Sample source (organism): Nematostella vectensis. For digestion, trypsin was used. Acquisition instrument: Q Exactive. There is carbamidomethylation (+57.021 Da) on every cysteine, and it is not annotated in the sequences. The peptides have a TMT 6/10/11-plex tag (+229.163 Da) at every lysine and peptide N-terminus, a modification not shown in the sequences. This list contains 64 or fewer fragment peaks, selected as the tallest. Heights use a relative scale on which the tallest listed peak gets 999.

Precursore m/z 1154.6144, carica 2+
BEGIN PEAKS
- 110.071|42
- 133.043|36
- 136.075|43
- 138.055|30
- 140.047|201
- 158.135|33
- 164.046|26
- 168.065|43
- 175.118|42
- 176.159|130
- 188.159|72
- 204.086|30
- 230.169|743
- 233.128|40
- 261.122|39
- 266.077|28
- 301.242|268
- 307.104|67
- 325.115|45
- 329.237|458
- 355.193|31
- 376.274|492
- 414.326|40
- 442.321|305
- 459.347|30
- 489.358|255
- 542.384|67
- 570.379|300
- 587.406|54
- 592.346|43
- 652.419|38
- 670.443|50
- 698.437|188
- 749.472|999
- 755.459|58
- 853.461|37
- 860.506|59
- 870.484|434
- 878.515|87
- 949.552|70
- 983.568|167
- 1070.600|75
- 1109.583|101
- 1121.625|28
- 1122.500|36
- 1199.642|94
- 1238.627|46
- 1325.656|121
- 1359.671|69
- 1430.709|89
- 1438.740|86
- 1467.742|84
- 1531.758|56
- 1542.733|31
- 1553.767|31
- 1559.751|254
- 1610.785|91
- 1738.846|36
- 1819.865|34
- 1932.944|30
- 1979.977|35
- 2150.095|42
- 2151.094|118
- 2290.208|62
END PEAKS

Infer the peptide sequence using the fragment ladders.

The precursor is at m/z 1154.6144, its charge is 2+, and its neutral mass is 2307.214 Da.

y fragments, read from the C-terminus, starting with one water and one proton (19.018):
y1 376.274: +357.256 = K(+229.16)
y2 489.358: +113.084 = L/I
y3 652.419: +163.061 = Y
y4 749.472: +97.053 = P
y5 878.515: +129.043 = E
y6 949.552: +71.037 = A
y7 1109.583: +160.031 = C(+57.02)
y8 1238.627: +129.044 = E
y9 1325.656: +87.029 = S
y10 1438.740: +113.084 = L/I
y11 1553.767: +115.027 = D
y12 1610.785: +57.018 = G
y13 1738.846: +128.061 = Q
y15 1979.977: +241.131 = a gap that could be L/I + Q
Mass difference, last y ion to MH+: 328.24 = V with the terminal +229.16

b series (read from the N-terminus; start 1.007, a proton):
b1 329.237: +328.230 = V with the terminal +229.16
b2 442.321: +113.084 = L/I
b3 570.379: +128.058 = Q
b4 698.437: +128.058 = Q
b5 755.459: +57.022 = G
b6 870.484: +115.025 = D
b7 983.568: +113.084 = L/I
b8 1070.600: +87.032 = S
b9 1199.642: +129.042 = E
b10 1359.671: +160.029 = C(+57.02)
b11 1430.709: +71.038 = A
b12 1559.751: +129.042 = E
b14 1819.865: +260.114 = a gap that could be L/I + M(+15.99), or P + Y
b15 1932.944: +113.079 = L/I
(MH+ - H2O) less the final b ion: 357.27 = K(+229.16)

Sequence matched: VLQQGDISECAEPYLK (theoretical mass 2307.219 Da). Caveat: nothing in these steps tells L from I.

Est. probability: 0.99
Fragment assignments: y4 = 749.472, cleaved tag = 230.169, y1 = 376.274, b1 = 329.237, b6 = 870.484, b2 = 442.321, b3 = 570.379, a1 = 301.242, y2 = 489.358, b12 = 1559.751, b4 = 698.437, b7 = 983.568, y9 = 1325.656, y7 = 1109.583, b9 = 1199.642, y12 = 1610.785, b11 = 1430.709, y5 = 878.515, y10 = 1438.740, b8 = 1070.600, y6 = 949.552, b10 = 1359.671, a3 = 542.384, y5-H2O = 860.506, b5 = 755.459, a12 = 1531.758, a4 = 670.443, y8 = 1238.627, imm. Y = 136.075, internal PY-CO = 233.128, a2 = 414.326, internal PY = 261.122, y3 = 652.419, b6-NH3 = 853.461, imm. C(cam) = 133.043, y13 = 1738.846, y15 = 1979.977, b14 = 1819.865, b12-NH3 = 1542.733, y11 = 1553.767, b15 = 1932.944